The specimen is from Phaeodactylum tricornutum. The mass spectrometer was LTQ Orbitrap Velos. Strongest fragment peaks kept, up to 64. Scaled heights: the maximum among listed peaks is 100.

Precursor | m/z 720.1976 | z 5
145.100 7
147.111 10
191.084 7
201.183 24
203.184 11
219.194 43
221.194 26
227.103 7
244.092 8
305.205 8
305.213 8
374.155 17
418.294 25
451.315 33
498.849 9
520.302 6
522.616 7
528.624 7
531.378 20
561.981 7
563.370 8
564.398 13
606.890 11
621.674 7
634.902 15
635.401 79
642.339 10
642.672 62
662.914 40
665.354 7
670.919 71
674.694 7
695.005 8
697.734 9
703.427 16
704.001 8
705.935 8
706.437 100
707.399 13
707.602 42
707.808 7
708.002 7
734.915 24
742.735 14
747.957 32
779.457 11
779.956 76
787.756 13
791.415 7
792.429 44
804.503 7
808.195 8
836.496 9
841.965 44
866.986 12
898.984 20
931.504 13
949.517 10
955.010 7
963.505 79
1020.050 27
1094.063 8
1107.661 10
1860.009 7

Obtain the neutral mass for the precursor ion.
With 1.00728 as the proton mass, (m/z − 1.00728) × 5 = 3595.952 Da.

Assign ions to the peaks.
y1 at 451.315; y2 at 564.398; y3^2 at 498.849; y4^2 at 563.370; y5^2 at 606.890; y6^2 at 635.401; y7^2 at 670.919; y8^2 at 706.437; y9^2 at 779.956; y9^3 at 520.302; y10^2 at 836.496; b1 at 418.294; b2 at 531.378; b4 at 703.427; b8^2 at 734.915; b9^2 at 792.429; b10^2 at 841.965; b11^2 at 898.984; b12^2 at 963.505; b13^2 at 1020.050; y9-CH4SO^2 at 747.957; y10-CH4SO^2 at 804.503; y12-NH3^2 at 949.517; precursor-CH4SO^5 at 707.399; internal NE at 244.092; whole tag at 305.213; precursor-CH4SO^5 M+1 at 707.602; precursor-CH4SO^5 M+2 at 707.808; precursor-CH4SO^5 M+3 at 708.002

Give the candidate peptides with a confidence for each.
(+304.21)-LIGDM(+15.99)EGK(+304.21)DVNELM(+15.99)AAGSEK(+304.21)IK(+304.21)
Conf.: 99%